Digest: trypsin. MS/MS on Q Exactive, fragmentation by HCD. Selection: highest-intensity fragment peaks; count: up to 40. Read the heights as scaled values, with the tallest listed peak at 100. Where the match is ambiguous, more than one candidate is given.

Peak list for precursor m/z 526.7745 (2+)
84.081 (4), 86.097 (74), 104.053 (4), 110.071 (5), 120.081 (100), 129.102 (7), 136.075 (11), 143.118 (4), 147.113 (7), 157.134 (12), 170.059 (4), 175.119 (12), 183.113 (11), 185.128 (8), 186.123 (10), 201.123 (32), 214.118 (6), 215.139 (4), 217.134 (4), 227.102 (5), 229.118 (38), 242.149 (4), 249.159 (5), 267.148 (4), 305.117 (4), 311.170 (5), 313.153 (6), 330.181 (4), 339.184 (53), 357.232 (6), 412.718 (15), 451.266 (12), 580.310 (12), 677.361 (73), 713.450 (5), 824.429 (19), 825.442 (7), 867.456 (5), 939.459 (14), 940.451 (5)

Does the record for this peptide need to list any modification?
No, there is none to report.

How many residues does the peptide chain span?
Peptide length = 8 residues.

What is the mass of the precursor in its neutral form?
It is 1051.534 Da, since (m/z − 1.00728) × 2 gives that value.

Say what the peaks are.
86.10 (Imm-L/I), 120.08 (Imm-F), 136.08 (Imm-Y), 175.12 (y1), 201.12 (a2), 227.10 (int PE), 229.12 (b2), 330.18 (y5-H2O^2), 339.18 (y5^2), 412.72 (y6^2), 451.27 (y3), 580.31 (y4), 677.36 (y5), 824.43 (y6), 939.46 (y7)

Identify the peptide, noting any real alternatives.
* LDFPEYLR | high, 99%

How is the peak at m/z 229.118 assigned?
The ion b2 accounts for m/z 229.118: the first 2 residues (LD), charge 1+.

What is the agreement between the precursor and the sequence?
m/z calculated: 526.7742. Resulting error: +0.6 ppm.

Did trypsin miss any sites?
No.